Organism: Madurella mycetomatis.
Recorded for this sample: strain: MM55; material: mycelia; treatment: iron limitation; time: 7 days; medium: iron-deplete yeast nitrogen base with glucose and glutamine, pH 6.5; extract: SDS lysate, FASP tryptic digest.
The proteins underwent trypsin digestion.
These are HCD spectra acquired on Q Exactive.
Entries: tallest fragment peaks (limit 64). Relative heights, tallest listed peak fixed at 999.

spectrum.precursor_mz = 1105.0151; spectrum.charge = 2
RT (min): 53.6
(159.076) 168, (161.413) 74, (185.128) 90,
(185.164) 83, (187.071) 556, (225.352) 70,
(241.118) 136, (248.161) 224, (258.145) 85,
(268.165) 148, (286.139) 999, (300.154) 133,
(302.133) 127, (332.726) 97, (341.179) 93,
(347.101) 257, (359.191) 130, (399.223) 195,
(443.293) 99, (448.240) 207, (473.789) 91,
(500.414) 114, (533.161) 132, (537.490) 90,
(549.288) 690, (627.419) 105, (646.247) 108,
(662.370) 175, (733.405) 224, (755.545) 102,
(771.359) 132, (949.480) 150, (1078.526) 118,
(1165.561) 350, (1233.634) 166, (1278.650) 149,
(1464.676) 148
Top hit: DAVIADC[Carbamidomethyl]GELSESEAITAETK (prob. 0.99)
Calculated mass: 2208.0104 Da
Explained intensity: 72%
Backbone bonds with an ion: 12 of 20
From protein: peptidylprolyl isomerase (MMYC01_201904, A0A175WBJ4)
Location: 169-189
Organism: Madurella mycetomatis
Labelled peaks: b3 = 286.139, y5 = 549.288, b2 = 187.071, y11 = 1165.561, internal ADC[Carbamidomethyl] = 347.101, y7 = 733.405, y2 = 248.161, y4 = 448.240, b4 = 399.223, y6 = 662.370, a2 = 159.076, y9 = 949.480, y12 = 1278.650, internal IAD = 300.154, y3-H2O = 359.191, internal TAE = 302.133, y10 = 1078.526, internal IA = 185.128, a3 = 258.145